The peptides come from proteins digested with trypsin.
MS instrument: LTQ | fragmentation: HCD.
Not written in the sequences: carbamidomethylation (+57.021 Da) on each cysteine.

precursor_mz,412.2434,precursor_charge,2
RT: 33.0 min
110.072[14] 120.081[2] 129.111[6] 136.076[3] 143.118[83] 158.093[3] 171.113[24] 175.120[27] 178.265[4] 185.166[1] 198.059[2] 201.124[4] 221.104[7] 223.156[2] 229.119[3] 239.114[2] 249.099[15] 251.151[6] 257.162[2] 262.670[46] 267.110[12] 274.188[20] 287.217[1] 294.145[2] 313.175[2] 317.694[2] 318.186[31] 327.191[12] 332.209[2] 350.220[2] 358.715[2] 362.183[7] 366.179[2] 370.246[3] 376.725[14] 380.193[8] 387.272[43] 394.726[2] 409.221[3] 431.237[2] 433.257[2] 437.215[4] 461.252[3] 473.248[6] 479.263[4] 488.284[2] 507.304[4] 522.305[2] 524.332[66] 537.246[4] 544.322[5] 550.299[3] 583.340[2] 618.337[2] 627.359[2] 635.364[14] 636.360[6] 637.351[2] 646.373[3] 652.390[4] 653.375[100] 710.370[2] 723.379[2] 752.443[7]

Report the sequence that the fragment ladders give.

In neutral form, the 2+ precursor at m/z 412.2434 has a mass of 822.472 Da.

The y-ion series, read from the C-terminus, with a start of 19.018 (water plus a proton):
y1 175.120: +156.102 = R
y2 274.188: +99.068 = V
y3 387.272: +113.084 = L/I
y4 524.332: +137.060 = H
y5 653.375: +129.043 = E
Remaining mass between the last y ion and MH+: 170.10 = a gap (could be A + V, or G + L/I, in either order)

From the N-terminus, the b series, with one proton (1.007) as its origin:
b2 171.113: +170.106 = a gap (could be A + V, or G + L/I, in either order)
b4 437.215: +266.102 = a gap (could be E + H, in either order)
b5 550.299: +113.084 = L/I
Interval from the last b ion to the full peptide (MH+ less H2O): 255.17 = a gap (could be R + V, in either order)

These steps get as far as <gap 170.106>EHLVR, leaving the gaps open. Each L may be isoleucine.

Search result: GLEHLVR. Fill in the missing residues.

170.106 = GL (calculated 170.106)
The peptide's calculated mass is 822.471 Da.

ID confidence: 99%
Peak annotations: y5 = 653.375; a2 = 143.118; y4 = 524.332; y4^2 = 262.670; y3 = 387.272; y5-H2O^2 = 318.186; y1 = 175.120; b2 = 171.113; y2 = 274.188; internal EH-H2O = 249.099; y5-H2O = 635.364; H immonium = 110.072; internal EH = 267.110; y5^2 = 327.191; internal LEH = 380.193; internal LEH-H2O = 362.183; internal HL = 251.151; b4 = 437.215; y4-NH3 = 507.304; internal EHLV = 479.263; a4 = 409.221; y3-NH3 = 370.246; y1-NH3 = 158.093; b5 = 550.299; internal EH-CO = 239.114; internal HL-CO = 223.156; y2-NH3 = 257.162; a5 = 522.305; internal HLV = 350.220